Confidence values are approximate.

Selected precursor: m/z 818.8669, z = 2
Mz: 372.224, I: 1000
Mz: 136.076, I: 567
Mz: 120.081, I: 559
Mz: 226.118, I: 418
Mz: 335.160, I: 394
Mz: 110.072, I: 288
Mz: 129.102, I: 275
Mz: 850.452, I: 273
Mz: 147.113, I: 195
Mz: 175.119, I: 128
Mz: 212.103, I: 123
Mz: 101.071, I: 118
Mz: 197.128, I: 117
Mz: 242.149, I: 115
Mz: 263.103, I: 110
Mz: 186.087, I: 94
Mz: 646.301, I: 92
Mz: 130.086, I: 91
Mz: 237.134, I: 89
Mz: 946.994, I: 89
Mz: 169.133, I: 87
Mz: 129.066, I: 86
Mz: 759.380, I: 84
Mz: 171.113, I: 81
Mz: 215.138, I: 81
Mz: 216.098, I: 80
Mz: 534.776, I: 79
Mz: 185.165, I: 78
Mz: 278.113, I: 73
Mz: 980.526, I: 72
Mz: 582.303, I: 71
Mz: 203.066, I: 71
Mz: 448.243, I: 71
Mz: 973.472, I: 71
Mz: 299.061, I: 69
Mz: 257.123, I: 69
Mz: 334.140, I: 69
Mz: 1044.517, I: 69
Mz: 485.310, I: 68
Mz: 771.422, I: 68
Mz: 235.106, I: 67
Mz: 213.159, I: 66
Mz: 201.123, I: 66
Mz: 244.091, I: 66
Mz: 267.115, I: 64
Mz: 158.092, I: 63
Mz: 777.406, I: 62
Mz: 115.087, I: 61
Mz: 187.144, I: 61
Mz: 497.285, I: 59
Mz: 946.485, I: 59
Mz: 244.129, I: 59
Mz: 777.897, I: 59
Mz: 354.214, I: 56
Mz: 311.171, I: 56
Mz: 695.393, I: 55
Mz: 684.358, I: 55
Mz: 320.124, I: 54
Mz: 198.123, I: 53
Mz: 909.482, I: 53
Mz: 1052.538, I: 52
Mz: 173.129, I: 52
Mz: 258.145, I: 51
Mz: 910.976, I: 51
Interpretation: SDFDGAADVISQM(+15.99)HK (strong, 90%)
PTMs: oxidation on M13 | Calculated mass: 1635.7199 Da | Precursor mass error: -0.4 ppm | Source protein: SD10041p (IKKepsilon, Q86PE7) | Residues: 508-522 | Taxon: Drosophila melanogaster
Fragment ions:
  101.071 imm(Q)
  110.072 imm(H)
  120.081 imm(F)
  129.102 y1-H2O
  130.086 y1-NH3
  147.113 y1
  203.066 b2
  582.303 y5-CH4SO
  646.301 y5
  759.380 y6
  909.482 y8-CH4SO
  973.472 y8
  1044.517 y9

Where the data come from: The specimen is from Drosophila melanogaster. Protease: trypsin. Data were collected with HCD fragmentation on Q Exactive.